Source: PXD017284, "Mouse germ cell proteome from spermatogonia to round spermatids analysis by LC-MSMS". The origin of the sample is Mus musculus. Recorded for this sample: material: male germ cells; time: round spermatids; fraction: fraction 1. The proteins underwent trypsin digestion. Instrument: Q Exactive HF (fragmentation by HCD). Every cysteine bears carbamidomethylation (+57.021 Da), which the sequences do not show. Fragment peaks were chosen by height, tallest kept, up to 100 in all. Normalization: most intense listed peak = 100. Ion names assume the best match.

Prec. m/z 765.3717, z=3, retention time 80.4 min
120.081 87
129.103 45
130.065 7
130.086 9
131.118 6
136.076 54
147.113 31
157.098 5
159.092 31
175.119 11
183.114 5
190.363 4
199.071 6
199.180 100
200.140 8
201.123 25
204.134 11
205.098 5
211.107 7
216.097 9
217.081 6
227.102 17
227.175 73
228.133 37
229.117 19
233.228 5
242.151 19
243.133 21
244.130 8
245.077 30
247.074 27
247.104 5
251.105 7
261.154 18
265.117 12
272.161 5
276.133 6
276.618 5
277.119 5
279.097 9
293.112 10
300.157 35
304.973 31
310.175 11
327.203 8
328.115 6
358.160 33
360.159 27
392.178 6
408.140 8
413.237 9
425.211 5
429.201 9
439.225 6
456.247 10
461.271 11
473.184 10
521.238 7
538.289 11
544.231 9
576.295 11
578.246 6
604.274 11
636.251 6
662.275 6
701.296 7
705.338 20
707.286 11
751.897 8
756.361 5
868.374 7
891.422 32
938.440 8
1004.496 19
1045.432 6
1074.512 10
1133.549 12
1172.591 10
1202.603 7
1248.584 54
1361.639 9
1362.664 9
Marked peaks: {"y1-H2O": 129.10, "y1-NH3": 130.09, "Y immonium": 136.08, "y1": 147.11, "W immonium": 159.09, "a2": 199.18, "y2": 204.13, "b2": 227.18, "internal-LAD": 300.16, "internal-DLE": 358.16, "internal-DYL": 392.18, "internal-EDY": 408.14, "b4": 413.24, "internal-ADLE": 429.20, "y4": 461.27, "internal-DLED": 473.18, "y5": 576.30, "y6": 705.34, "y7": 891.42, "y8": 1004.50, "b18 2+": 1074.51, "y9": 1133.55, "y10": 1248.58, "y11": 1361.64}
Leading candidate: ILADLEDYLN[+0.9840]ELWEDKEGK - 99%
Modifications: deamidation on N10
Chemical formula: C103H156N22O37
Calculated mass: 2293.1002 Da
Precursor error: -3.0 ppm
Matched intensity: 48%
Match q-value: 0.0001
Taxon: Mus musculus